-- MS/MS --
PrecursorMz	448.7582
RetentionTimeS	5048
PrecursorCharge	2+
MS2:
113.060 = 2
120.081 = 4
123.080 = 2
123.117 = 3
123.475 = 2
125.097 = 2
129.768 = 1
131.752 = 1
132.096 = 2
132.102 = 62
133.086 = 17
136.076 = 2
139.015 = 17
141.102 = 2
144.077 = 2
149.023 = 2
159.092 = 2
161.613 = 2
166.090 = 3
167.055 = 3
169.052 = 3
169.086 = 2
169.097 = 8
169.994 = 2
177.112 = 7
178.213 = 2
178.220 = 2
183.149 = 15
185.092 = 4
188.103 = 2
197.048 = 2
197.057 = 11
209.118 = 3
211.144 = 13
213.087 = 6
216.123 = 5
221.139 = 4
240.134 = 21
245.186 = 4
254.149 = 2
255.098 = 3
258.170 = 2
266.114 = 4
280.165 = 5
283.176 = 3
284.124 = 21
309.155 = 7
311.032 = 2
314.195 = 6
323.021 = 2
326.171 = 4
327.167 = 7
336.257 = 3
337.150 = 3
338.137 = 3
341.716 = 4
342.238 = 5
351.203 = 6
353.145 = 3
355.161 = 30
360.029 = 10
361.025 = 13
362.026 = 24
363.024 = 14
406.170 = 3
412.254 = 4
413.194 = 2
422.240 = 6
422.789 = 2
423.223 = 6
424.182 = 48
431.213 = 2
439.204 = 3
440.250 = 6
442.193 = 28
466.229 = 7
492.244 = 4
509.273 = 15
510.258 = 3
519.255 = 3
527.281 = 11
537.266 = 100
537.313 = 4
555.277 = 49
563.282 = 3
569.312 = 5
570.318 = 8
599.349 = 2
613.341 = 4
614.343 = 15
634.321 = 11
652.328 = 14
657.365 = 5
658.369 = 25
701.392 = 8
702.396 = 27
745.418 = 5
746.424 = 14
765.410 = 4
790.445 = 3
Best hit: DPAASLPII
Est. probability: 0.98
Alternative assignments: none
Mods: none
Chemical formula: C41H69N9O13
Error: +0.4 ppm
Backbone bonds with an ion: 7 of 8
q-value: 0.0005
Source protein: Centrosomal protein of 44 kDa (CEP44, Q9C0F1)
Residues: 35-43
Organism: Homo sapiens
Observed mass: 895.502 Da
Annotation:
ion	m/z
y1	132.10
internal-PA-28	141.10
internal-PA	169.10
internal-LP-28	183.15
a2	185.09
internal-LP	211.14
b2	213.09
internal-PAA	240.13
y2	245.19
b3-18	266.11
b3	284.12
a4	327.17
b4-18	337.15
y3	342.24
b4	355.16
b5-18	424.18
internal-PAASL	440.25
b5	442.19
a6	527.28
b6-18	537.27
b6	555.28
b7-18	634.32
b7	652.33
b8	765.41

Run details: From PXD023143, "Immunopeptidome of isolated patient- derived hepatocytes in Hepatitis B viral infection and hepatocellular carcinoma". The analysed material came from Homo sapiens. Experimental condition: extract: HLA-I bound peptides (immunoprecipitation). No protease was added before measurement. Measured on Orbitrap Fusion Lumos (HCD).